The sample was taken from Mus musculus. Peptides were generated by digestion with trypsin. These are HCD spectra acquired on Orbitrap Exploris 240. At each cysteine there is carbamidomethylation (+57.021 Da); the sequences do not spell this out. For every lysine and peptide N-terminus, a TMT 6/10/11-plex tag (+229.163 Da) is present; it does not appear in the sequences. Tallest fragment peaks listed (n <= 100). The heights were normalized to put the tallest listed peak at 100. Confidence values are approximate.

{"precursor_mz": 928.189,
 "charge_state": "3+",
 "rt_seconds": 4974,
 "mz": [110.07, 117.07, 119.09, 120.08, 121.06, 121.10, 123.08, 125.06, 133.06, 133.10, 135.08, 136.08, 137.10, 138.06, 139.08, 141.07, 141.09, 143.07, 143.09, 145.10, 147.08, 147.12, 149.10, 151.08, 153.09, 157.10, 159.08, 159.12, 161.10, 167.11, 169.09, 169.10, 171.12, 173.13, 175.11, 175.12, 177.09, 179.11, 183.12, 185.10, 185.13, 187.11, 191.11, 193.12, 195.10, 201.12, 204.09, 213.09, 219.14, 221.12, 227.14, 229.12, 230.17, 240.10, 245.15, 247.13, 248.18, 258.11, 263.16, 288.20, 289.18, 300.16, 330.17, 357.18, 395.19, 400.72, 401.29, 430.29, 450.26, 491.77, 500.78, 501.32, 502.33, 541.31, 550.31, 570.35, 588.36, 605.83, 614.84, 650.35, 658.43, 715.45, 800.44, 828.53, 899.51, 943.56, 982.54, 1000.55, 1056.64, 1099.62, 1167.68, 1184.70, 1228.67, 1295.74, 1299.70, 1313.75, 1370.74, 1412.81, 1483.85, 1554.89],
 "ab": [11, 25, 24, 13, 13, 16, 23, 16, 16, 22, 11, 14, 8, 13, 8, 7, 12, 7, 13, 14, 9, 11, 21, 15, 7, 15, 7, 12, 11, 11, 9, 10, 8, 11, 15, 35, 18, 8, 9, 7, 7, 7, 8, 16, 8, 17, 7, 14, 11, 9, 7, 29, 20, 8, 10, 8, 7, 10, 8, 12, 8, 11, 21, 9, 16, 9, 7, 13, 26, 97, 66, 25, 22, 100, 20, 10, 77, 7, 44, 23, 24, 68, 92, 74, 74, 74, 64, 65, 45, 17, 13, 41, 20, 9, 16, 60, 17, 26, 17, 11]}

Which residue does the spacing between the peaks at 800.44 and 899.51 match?
The observed gap, 99.07, agrees with the residue mass of valine (V), 99.07.

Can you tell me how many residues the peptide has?
25 residues.

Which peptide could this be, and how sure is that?
TVASPDVTVEAAVEQIDIGGVTLLR (99%)

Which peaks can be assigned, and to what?
m/z 800.44: b6
m/z 588.36: b4
m/z 943.56: y9
m/z 828.53: y8
m/z 899.51: b7
m/z 715.45: y7
m/z 1000.55: b8
m/z 982.54: b8-H2O
m/z 1313.75: y12
m/z 1056.64: y10
m/z 1184.70: y11
m/z 175.12: y1
m/z 229.12: internal VE
m/z 1412.81: y13
m/z 501.32: b3
m/z 658.43: y6
m/z 502.33: y4
m/z 330.17: internal TVE
m/z 230.17: cleaved tag
m/z 1228.67: b10
m/z 1483.85: y14
m/z 201.12: internal VT
m/z 1370.74: b12
m/z 1099.62: b9
m/z 1299.70: b11
m/z 213.09: internal PD
m/z 1167.68: y11-NH3
m/z 430.29: b2
m/z 288.20: y2
m/z 300.16: internal VEA
m/z 173.13: internal VT-CO
m/z 1554.89: y15
m/z 258.11: internal EQ
m/z 570.35: b4-H2O
m/z 1295.74: y12-H2O
m/z 357.18: internal VEQ
m/z 240.10: internal EQ-H2O
m/z 401.29: y3